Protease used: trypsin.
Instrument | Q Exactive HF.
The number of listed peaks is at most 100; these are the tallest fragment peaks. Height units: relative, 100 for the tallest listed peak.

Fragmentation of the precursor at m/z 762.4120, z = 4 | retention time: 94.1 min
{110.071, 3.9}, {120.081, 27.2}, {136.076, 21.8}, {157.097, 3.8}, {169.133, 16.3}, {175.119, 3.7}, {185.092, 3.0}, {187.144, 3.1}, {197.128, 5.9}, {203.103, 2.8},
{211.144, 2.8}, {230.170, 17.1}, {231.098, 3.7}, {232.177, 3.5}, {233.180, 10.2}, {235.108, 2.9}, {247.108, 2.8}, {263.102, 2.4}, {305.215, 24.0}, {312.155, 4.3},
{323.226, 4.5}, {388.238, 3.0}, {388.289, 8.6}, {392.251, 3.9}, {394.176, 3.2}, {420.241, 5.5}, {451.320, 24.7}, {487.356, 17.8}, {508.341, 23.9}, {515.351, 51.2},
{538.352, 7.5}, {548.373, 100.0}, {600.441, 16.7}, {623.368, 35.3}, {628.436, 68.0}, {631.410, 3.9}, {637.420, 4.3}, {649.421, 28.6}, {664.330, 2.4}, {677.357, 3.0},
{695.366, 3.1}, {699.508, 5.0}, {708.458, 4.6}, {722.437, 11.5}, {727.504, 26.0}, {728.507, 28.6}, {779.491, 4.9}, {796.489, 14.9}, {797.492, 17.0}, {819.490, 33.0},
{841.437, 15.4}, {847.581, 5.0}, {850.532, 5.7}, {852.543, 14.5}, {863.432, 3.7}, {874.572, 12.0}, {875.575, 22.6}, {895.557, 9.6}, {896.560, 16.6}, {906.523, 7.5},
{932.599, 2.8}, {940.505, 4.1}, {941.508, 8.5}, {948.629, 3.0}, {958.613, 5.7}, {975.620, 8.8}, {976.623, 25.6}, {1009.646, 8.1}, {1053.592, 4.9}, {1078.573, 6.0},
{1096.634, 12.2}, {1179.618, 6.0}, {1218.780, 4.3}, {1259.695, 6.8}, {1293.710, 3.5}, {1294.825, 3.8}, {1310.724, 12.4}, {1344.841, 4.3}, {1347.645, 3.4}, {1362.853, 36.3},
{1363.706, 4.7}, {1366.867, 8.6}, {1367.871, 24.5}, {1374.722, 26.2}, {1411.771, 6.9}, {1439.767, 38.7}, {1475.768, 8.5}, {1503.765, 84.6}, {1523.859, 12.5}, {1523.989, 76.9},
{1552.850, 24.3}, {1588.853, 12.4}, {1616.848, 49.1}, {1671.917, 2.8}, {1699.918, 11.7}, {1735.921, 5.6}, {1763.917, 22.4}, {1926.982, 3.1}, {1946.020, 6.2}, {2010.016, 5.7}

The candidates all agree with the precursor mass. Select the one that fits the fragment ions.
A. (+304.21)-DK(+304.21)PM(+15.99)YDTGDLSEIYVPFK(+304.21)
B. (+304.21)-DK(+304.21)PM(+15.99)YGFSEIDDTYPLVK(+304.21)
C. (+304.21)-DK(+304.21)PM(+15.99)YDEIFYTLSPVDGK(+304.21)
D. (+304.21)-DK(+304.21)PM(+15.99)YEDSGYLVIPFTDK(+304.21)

C fits best. b and y ions matched to peaks: 7 for A, 5 for B, 15 for C and 6 for D.

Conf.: confident, 99%
Labelled peaks: 120.081 F immonium | 136.076 Y immonium | 305.215 whole tag | 312.155 int(PVD) | 392.251 a1 | 420.241 b1 | 451.320 y1 | 508.341 y2 | 623.368 y3 | 722.437 y4 | 819.490 y5 | 852.543 b2 | 906.523 y6 | 1096.634 b4 | 1259.695 b5 | 1310.724 b6-64 | 1374.722 b6 | 1439.767 b7-64 | 1475.768 a7 | 1503.765 b7 | 1552.850 b8-64 | 1588.853 a8 | 1616.848 b8 | 1699.918 b9-64 | 1735.921 a9 | 1763.917 b9 | 1926.982 b10 | 2010.016 b11-18